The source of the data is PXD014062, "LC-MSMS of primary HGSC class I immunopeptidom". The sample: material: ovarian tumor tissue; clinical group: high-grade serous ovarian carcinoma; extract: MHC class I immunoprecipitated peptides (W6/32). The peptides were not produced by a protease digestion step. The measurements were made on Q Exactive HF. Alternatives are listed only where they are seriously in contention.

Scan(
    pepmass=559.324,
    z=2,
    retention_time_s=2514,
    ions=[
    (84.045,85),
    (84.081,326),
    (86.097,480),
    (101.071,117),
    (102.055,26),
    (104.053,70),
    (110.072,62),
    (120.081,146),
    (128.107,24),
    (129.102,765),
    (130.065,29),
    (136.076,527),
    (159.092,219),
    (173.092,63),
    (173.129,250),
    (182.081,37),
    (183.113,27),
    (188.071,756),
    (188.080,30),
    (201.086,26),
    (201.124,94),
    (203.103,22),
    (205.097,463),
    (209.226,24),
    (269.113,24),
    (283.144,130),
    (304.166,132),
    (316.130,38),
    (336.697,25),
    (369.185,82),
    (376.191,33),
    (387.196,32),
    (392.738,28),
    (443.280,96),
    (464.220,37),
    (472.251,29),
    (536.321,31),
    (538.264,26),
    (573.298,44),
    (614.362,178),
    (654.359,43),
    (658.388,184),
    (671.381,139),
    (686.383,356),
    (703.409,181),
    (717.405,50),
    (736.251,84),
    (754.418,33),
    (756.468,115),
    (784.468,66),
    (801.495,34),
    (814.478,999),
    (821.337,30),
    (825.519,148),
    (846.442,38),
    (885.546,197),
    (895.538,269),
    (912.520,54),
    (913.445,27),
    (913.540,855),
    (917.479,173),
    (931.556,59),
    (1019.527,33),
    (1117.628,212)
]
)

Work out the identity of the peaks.
y1 = 205.097, y2 = 304.166, b2 = 201.124, b4 = 472.251, b5 = 573.298, b6 = 686.383, b7 = 814.478, b8 = 913.540, b2-H2O = 183.113, b8-H2O = 895.538, a2 = 173.129, a6 = 658.388, a8 = 885.546, K-NH3 immonium = 84.081, L/I immonium = 86.097, W immonium = 159.092

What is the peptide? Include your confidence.
SLDRTIKVW [very strong, 99%]

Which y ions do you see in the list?
y1 and y2.

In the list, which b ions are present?
b2, b4, b5, b6, b7 and b8.